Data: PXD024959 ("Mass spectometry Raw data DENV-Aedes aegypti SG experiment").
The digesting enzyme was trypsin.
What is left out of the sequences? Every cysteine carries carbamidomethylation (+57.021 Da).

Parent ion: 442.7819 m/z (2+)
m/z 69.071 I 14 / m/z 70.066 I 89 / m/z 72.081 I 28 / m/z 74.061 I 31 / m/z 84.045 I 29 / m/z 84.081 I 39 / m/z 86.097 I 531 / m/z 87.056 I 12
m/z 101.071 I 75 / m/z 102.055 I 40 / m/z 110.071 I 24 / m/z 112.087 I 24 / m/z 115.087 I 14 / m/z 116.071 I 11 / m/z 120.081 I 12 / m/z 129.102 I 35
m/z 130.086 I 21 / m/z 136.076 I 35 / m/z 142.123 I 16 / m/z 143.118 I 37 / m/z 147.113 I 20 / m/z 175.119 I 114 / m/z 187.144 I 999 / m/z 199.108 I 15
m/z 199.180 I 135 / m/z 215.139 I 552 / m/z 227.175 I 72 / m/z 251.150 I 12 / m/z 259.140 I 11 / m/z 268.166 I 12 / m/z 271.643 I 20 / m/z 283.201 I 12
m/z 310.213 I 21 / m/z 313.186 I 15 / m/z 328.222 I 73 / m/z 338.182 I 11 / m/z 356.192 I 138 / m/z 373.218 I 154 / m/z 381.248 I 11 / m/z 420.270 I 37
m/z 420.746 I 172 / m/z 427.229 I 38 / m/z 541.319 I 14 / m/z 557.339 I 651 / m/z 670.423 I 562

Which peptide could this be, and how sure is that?
TLILAPTR
Conf.: probable, 85%
Could also be: another sequence or form [unlikely, 15%]

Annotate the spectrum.
175.12 y1 | 373.22 y3 | 557.34 y5 | 670.42 y6 | 215.14 b2 | 328.22 b3 | 259.14 y2-NH3 | 356.19 y3-NH3 | 427.23 y4-NH3 | 310.21 b3-H2O | 74.06 a1 | 187.14 a2 | 199.11 PT internal | 199.18 LI-CO internal | 227.18 LI internal | 70.07 imm. P | 86.10 imm. L/I | 112.09 imm. R-NH3

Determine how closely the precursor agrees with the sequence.
Theory gives m/z 442.7818; the error is then +0.2 ppm.

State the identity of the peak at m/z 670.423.
That's y6 at m/z 670.423, in other words the last 6 residues (ILAPTR), charge 1+.